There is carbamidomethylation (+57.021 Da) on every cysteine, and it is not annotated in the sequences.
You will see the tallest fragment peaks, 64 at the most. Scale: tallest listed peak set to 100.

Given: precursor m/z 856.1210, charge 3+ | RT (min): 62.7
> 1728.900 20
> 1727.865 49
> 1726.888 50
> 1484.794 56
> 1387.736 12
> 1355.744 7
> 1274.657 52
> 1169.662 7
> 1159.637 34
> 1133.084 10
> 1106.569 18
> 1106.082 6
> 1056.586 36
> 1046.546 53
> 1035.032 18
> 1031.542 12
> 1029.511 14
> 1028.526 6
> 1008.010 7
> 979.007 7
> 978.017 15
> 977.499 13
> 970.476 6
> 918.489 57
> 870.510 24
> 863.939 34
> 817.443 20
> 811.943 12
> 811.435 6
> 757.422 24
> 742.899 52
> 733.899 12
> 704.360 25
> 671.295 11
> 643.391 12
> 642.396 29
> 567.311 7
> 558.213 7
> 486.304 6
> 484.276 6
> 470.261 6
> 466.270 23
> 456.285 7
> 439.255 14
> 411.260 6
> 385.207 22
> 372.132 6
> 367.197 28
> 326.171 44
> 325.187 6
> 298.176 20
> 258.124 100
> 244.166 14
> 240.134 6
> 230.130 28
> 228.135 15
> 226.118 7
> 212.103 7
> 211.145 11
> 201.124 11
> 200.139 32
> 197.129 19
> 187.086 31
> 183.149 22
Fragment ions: no assignments
Top candidate: unidentified

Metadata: Proteins were cut into peptides with trypsin. The instrument in this experiment was Q Exactive HF; ions were fragmented by HCD.